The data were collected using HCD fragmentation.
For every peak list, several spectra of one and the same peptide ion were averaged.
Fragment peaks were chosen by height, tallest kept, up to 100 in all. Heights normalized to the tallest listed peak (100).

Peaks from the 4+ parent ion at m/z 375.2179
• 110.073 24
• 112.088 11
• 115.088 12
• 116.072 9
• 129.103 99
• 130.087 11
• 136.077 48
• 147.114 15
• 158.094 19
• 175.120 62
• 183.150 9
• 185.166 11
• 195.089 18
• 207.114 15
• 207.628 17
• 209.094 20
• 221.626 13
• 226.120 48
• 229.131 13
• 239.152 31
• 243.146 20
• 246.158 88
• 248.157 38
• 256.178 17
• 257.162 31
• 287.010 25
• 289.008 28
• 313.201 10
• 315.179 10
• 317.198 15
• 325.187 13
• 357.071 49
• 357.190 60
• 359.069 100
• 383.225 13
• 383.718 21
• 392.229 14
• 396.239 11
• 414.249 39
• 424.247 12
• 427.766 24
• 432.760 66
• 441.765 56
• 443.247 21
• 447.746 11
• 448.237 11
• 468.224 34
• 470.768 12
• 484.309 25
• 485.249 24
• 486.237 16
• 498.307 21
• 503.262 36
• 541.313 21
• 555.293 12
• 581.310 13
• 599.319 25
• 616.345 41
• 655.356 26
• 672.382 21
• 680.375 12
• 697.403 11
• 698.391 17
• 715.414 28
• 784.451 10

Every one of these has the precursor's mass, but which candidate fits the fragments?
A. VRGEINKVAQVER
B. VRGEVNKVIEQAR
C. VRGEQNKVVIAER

B, namely VRGEVNKVIEQAR.

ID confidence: 0.99
Explained peaks:
| m/z | ion |
|---|---|
| 175.120 | y(1) |
| 246.158 | y(2) |
| 503.262 | y(4) |
| 616.345 | y(5) |
| 715.414 | y(6) |
| 256.178 | b(2) |
| 313.201 | b(3) |
| 221.626 | b(4)^2 |
| 541.313 | b(5) |
| 655.356 | b(6) |
| 392.229 | b(7)^2 |
| 441.765 | b(8)^2 |
| 498.307 | b(9)^2 |
| 158.094 | y(1)-NH3 |
| 229.131 | y(2)-NH3 |
| 357.190 | y(3)-NH3 |
| 485.249 | y(4)-H2O |
| 486.237 | y(4)-NH3 |
| 599.319 | y(5)-NH3 |
| 697.403 | y(6)-H2O |
| 698.391 | y(6)-NH3 |
| 470.768 | y(8)-NH3^2 |
| 239.152 | b(2)-NH3 |
| 383.225 | b(7)-H2O^2 |
| 383.718 | b(7)-NH3^2 |
| 432.760 | b(8)-H2O^2 |
| 243.146 | internal NK |
| 112.088 | imm. R-NH3 |